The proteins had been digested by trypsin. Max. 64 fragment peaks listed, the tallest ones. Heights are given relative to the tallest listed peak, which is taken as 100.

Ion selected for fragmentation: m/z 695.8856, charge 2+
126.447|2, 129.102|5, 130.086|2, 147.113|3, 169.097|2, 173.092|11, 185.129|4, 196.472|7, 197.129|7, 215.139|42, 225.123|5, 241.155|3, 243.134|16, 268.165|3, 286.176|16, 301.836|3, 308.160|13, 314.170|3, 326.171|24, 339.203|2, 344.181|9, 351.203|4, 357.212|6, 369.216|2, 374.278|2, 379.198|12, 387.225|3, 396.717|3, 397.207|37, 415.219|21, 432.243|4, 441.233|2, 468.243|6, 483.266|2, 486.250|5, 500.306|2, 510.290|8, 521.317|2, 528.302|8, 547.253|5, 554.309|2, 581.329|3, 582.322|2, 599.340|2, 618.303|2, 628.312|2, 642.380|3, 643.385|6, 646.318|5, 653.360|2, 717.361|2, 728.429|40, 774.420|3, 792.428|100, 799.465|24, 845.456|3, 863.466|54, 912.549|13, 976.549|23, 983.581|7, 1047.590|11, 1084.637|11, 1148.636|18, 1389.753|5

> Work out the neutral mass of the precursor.
M = (m/z − 1.00728) × 2 = 1389.757 Da.

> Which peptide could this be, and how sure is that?
EITALAPSSM[Oxidation]KVK
Match confidence: 99%
Other possibilities: none

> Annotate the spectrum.
129.102 [y1-H2O], 130.086 [y1-NH3], 147.113 [y1], 169.097 [AP internal], 173.092 [TA internal], 185.129 [AL internal], 215.139 [a2], 225.123 [b2-H2O], 243.134 [b2], 268.165 [ITA-H2O internal], 286.176 [ITA internal], 326.171 [b3-H2O], 344.181 [b3], 357.212 [TALA internal], 369.216 [LAPS internal], 374.278 [y3], 387.225 [a4], 396.717 [y7²⁺], 397.207 [b4-H2O], 415.219 [b4], 500.306 [a5], 510.290 [b5-H2O], 521.317 [y4], 528.302 [b5], 547.253 [PSSM[Oxidation]K internal], 581.329 [b6-H2O], 599.340 [b6], 646.318 [PSSM[Oxidation]KV internal], 728.429 [y7-CH4SO], 774.420 [y7-H2O], 792.428 [y7], 799.465 [y8-CH4SO], 845.456 [y8-H2O], 863.466 [y8], 912.549 [y9-CH4SO], 976.549 [y9], 1047.590 [y10], 1084.637 [y11-CH4SO], 1148.636 [y11]

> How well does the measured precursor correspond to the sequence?
Calculation gives m/z 695.8842, hence an error of +2.1 ppm.

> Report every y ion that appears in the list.
y1, y3, y4, y7, y8, y9, y10 and y11.

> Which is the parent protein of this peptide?
Actin (SMACR_04416, A0A8S8ZT67), residues 316 to 328 (not unique: other genes encoding it, 1).